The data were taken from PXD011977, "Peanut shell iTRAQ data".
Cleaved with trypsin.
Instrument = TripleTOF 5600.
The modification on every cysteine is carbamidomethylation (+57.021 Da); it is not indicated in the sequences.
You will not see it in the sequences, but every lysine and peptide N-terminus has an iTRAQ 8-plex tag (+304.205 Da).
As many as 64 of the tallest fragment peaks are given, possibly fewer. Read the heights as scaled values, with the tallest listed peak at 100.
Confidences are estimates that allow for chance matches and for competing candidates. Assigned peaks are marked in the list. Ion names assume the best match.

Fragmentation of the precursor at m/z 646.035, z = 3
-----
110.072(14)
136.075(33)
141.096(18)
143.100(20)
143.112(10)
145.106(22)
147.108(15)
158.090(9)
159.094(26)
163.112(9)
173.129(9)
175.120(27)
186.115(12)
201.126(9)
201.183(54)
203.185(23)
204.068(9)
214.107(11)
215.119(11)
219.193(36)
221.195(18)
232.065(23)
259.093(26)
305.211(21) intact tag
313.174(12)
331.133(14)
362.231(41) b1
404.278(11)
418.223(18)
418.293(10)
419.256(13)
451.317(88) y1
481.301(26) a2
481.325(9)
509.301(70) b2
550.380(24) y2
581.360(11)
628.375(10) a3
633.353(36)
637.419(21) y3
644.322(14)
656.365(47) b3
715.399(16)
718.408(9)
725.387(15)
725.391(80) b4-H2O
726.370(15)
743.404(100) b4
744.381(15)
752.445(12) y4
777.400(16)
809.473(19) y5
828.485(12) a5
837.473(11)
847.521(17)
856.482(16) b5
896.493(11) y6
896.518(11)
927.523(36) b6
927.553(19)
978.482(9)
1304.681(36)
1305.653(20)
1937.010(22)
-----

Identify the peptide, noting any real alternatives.
GFFSIALSGN[Deamidated]SVK - very high, 99%

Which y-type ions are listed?
y1, y2, y3, y4, y5 and y6.

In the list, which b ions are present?
b1, b2, b3, b4, b5 and b6.